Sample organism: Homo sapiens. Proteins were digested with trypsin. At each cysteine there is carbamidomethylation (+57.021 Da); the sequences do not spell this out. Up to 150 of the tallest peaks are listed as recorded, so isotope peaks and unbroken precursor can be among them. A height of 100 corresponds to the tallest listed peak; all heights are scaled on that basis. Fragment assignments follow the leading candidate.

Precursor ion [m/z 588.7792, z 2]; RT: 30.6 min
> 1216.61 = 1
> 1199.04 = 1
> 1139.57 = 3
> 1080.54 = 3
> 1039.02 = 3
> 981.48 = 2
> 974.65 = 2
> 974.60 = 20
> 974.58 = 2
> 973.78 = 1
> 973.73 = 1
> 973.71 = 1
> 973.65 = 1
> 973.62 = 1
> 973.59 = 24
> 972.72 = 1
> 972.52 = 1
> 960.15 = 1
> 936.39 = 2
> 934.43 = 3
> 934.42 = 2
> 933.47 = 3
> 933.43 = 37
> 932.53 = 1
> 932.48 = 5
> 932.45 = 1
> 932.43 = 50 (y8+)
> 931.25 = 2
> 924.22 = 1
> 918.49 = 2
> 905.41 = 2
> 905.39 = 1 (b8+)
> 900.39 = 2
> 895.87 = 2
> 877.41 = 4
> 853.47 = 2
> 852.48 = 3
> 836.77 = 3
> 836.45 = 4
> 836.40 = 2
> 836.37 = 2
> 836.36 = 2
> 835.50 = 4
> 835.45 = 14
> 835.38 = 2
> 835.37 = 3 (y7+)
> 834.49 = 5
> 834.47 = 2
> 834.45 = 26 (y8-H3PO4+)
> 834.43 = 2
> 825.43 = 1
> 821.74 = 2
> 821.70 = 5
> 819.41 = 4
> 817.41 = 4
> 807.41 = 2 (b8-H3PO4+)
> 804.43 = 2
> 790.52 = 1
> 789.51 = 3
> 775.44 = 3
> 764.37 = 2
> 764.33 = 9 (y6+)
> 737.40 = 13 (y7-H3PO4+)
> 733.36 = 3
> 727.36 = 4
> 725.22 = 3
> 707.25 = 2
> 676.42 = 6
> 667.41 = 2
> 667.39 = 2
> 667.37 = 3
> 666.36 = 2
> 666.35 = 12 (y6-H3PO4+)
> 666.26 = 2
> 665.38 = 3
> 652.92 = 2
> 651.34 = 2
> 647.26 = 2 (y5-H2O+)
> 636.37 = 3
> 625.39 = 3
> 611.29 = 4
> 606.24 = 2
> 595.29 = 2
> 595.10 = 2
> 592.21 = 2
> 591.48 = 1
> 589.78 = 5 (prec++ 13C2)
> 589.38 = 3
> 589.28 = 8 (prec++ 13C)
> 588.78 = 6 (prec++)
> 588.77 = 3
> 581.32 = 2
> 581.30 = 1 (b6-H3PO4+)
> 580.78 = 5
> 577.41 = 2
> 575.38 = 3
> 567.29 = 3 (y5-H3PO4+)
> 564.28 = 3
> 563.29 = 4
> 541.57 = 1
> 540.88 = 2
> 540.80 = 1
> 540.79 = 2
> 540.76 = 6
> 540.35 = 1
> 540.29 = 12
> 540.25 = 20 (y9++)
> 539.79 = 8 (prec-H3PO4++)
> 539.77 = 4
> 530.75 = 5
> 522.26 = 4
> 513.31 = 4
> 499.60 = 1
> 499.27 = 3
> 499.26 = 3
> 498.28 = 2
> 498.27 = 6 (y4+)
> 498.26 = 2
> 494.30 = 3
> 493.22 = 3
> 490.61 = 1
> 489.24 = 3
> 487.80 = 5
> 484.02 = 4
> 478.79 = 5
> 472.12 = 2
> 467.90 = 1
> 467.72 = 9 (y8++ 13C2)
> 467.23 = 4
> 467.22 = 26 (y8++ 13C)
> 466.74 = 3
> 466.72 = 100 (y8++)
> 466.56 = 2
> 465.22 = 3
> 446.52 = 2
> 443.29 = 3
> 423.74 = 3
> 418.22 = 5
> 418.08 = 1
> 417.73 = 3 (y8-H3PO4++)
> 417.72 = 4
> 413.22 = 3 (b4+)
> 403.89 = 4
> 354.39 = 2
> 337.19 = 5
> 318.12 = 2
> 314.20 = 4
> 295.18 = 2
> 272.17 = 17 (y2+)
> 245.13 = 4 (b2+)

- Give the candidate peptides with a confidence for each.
  - PFPAVS(+79.97)PEPR [almost certain, 99%]

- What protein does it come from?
  Chromosome alignment-maintaining phosphoprotein 1 (CHAMP1, Q96JM3), residues 292 to 301.

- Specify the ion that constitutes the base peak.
  Assignment for m/z 466.72: y8++, i.e. the last 8 residues (PAVSPEPR), charge 2+.

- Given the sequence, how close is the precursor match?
  Calculated m/z 588.7761 implies an error of +5.3 ppm.

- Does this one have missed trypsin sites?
  The peptide contains none.